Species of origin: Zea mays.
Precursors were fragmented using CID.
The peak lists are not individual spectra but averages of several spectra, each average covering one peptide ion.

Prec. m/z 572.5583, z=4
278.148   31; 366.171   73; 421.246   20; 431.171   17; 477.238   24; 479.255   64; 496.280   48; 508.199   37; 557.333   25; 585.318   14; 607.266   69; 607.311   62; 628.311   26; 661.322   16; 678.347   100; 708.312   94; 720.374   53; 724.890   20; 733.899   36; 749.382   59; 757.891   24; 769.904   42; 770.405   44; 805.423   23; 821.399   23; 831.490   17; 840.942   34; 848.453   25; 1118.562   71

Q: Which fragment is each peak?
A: y_2 +MK 278.15, y_4 +DD 508.20, y_5 +V 607.27, y_6 +T 708.31, y_7 +L 821.40, y_10 +PSL 1118.56, y_11²⁺ +H 628.31, y_13²⁺ +LA 720.37, y_14²⁺ +V 769.90, y_15²⁺ +A 805.42, b_3 +VHE 366.17, b_4 +I 479.26, b_5 +Q 607.31, b_6 +A 678.35, b_7 +A 749.38, b_8 +V 848.45, b_11²⁺ +LAH 585.32, b_14²⁺ +PSL 733.90, b_6-NH3 661.32, b_14-H2O²⁺ 724.89, VLAH internal 421.25, TVDD internal 431.17, y_14²⁺ isotope 770.41

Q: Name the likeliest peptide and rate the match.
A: VHEIQAAVLAHPSLLTVDDMK
ID confidence: 0.99
Not ruled out: n/a

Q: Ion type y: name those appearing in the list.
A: y2, y4, y5, y6, y7, y10, y11, y13, y14 and y15.

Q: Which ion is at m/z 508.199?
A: m/z 508.199 corresponds to y_4, i.e. the last 4 residues (DDMK), charge 1+.